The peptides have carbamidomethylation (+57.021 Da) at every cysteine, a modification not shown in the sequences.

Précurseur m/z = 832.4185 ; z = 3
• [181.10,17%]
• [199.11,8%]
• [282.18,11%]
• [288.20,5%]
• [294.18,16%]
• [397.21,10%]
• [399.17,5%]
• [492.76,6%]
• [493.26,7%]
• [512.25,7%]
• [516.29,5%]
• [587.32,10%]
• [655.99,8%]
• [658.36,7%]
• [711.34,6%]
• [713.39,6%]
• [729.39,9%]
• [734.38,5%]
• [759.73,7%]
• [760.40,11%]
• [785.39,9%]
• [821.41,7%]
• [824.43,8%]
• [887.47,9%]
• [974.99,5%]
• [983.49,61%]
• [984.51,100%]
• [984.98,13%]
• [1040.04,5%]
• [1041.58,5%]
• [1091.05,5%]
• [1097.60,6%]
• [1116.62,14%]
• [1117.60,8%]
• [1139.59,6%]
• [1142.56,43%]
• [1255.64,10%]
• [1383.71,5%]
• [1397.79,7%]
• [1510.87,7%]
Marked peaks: 983.49 [y17++], 1142.56 [y10], 282.18 [internal LPA], 397.21 [internal PALD], 1255.64 [y11], 785.39 [y13++], 512.25 [b5-H2O], 759.73 [y20+++], 821.41 [y7], 711.34 [internal PALDWQ], 974.99 [y17-NH3++], 399.17 [b4-H2O], 734.38 [y6], 1383.71 [y12], 1040.04 [y18++], 288.20 [y2]
Possible peptides:
#1 MSPTLPALDWQLPSHSGPYELR: fairly confident
Theoretical neutral mass: 2494.2315 Da
Organism: Homo sapiens
Neutral mass: 2494.234 Da
Order not fixed by the main ion series: M1-S2, P3-T4, P6-D9, P13-H15, G17-E20, L21-R22
Apparently also in the isolation window: GLSVPNVHGALAPLAIPSAAAAAAAAGR, 3+, precursor 832.13. Ions: 516.29 [y6], 587.32 [y7], 658.36 [y8], 729.39 [y9], 1097.60 [y13], 1116.62 [b12], 1397.79 [b15], 1510.87 [b16]

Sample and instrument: Taxon: Homo sapiens. The sample: strain: K562; treatment: none (nuclear proteome); extract: nuclear extract, FASP digest; method: label-free, SAX fractionation; fraction: SAX pH 4. The fragments were produced by HCD.